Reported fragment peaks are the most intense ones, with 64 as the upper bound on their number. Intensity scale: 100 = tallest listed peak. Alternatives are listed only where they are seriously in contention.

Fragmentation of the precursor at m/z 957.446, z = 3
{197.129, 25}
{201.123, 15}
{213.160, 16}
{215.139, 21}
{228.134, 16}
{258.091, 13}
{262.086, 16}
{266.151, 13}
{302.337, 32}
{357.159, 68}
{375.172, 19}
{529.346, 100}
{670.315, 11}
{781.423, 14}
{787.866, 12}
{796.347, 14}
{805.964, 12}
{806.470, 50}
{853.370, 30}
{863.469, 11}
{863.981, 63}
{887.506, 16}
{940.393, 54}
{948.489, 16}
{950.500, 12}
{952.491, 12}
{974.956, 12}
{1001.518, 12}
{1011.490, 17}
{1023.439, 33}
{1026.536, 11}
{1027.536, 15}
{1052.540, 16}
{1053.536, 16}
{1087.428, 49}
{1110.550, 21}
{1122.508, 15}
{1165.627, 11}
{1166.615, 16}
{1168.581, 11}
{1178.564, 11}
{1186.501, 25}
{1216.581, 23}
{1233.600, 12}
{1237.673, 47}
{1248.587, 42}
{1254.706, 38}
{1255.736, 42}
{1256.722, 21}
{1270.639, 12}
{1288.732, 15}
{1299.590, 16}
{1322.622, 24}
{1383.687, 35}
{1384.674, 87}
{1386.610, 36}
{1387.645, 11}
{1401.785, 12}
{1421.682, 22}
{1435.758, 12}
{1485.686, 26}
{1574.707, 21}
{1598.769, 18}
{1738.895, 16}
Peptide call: LTC(+57.02)PTYGDLNHLVSLVM(+15.99)SGC(+57.02)TSC(+57.02)LR (0.90)
Calculated monoisotopic mass: 2869.3231 Da
Share of listed intensity explained: 36%
Backbone bonds with an ion: 11 of 24
Source protein: Tubulin beta chain (QR46_4886, A0A132NM57)
Residues: 217-241
Organism: Giardia duodenalis
Observed mass: 2869.316 Da
Peak assignments:
197.129 → b(2)-H2O
215.139 → b(2)
357.159 → b(3)-H2O
375.172 → b(3)
796.347 → y(6)
853.370 → y(7)
940.393 → y(8)
1023.439 → y(9)-CH4SO
1087.428 → y(9)
1122.508 → y(10)-CH4SO
1186.501 → y(10)
1216.581 → y(22)-CH4SO²⁺
1248.587 → y(22)²⁺
1299.590 → y(11)
1322.622 → y(12)-CH4SO
1386.610 → y(12)
1421.682 → y(13)-CH4SO
1485.686 → y(13)
1598.769 → y(14)

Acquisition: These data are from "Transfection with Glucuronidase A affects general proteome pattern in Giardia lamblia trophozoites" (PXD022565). Species sampled: Giardia duodenalis assemblage B. The study tests how stable transfection with a plasmid expressing a foreign gene (E. coli glucuronidase A, GusA, with a puromycin resistance marker) changes the whole proteome of Giardia lamblia WBC6 trophozoites. Untransfected and GusA-transfected trophozoites were compared by label-free shotgun proteomics with three biological replicates each and three repeat injections. Conditions of this sample: strain: WBC6; material: trophozoites; genotype: wild type (untransfected); medium: modified TYI-S-33. Protein digestion was performed with trypsin. The instrument was Q Exactive HF, and the fragmentation method was HCD.